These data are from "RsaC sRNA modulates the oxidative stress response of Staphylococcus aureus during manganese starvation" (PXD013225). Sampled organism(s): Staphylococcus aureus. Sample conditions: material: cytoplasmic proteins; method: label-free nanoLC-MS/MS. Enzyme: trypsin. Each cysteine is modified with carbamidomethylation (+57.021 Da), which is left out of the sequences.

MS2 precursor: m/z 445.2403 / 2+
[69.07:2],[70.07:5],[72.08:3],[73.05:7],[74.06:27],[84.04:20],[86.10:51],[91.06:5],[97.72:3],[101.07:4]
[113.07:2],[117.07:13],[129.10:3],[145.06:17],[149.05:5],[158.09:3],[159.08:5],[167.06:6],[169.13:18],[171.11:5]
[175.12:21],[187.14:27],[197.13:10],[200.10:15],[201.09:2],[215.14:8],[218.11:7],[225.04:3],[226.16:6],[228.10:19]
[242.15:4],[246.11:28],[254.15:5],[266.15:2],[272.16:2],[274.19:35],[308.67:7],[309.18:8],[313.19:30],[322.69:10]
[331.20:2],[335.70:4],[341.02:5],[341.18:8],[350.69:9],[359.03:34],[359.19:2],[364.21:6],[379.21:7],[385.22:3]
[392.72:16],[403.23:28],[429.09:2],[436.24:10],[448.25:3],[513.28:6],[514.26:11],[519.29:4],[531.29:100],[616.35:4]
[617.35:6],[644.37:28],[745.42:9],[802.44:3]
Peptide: SGTIQEVR
Confidence: 99%
Mods: none; Elemental formula: C36H64N12O14; Precursor mass error: -0.5 ppm; Matched intensity: 72%; Bonds covered: 7 of 7; Protein match: Small ribosomal subunit protein bS21 (rpsU, P66520); Observed mass: 888.466 Da
Ions assigned: imm. V = 72.08 | imm. T = 74.06 | imm. E-H2O = 84.04 | imm. L/I = 86.10 | imm. Q = 101.07 | a2 = 117.07 | b2 = 145.06 | y1-NH3 = 158.09 | int. GT = 159.08 | y1 = 175.12 | int. TI-CO = 187.14 | int. TI-H2O = 197.13 | int. TI = 215.14 | a3 = 218.11 | b3-H2O = 228.10 | int. IQ = 242.15 | b3 = 246.11 | y4²⁺ = 266.15 | y2 = 274.19 | y5²⁺ = 322.69 | a4 = 331.20 | b4-H2O = 341.18 | b4 = 359.19 | y6-H2O²⁺ = 364.21 | y3-H2O = 385.22 | y7-H2O²⁺ = 392.72 | y3 = 403.23 | p-H2O²⁺ = 436.24 | y4-H2O = 513.28 | y4-NH3 = 514.26 | y4 = 531.29 | y5 = 644.37 | y6 = 745.42 | y7 = 802.44
Looks chimeric with: LGTPAATTR, 2+, precursor 444.25. Ions: b2 = 171.11 | b3 = 272.16 | y4 = 448.25 | y5 = 519.29 | y6 = 616.35